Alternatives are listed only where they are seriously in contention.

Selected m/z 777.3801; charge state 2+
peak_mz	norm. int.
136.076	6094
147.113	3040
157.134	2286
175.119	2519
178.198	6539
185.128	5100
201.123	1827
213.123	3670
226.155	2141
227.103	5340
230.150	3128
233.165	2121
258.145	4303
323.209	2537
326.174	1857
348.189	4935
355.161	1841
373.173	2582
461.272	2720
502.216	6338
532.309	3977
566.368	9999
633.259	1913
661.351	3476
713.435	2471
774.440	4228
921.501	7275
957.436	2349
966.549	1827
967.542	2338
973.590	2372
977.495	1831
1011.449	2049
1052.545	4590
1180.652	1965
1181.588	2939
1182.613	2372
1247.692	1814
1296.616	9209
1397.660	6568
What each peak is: 1296.62 (y11), 921.50 (y8), 1397.66 (y12), 502.22 (b4), 185.13 (int. AL), 348.19 (y3), 1052.55 (y9), 258.15 (b2), 774.44 (y7), 532.31 (y5), 661.35 (y6), 230.15 (a2), 147.11 (y1), 1181.59 (y10), 461.27 (y4), 373.17 (b3), 157.13 (int. AL-CO), 633.26 (b5), 355.16 (b3-H2O)
Sequence: [Carbamidomethyl]-VTDEMFLEALNSK
Chance of being right: 85%
PTMs: carbamidomethylation on the N-terminus
Calculated mass: 1552.7443 Da
Precursor mass error: +0.9 ppm
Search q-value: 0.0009
Taxon: Homo sapiens
Neutral mass: 1552.746 Da
Order not fixed by the main ion series: N11-S12

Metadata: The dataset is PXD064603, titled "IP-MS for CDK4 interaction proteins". Organism of origin: Homo sapiens. Experimental condition: strain: HEK-293T; material: cells; genotype: Flag empty vector; treatment: anti-Flag immunoprecipitation; time: 48 h after transfection; extract: Flag M2-agarose pull-down, SDS-PAGE. Protein cleavage by trypsin. The instrument was Orbitrap Fusion Lumos, and the fragmentation method was HCD.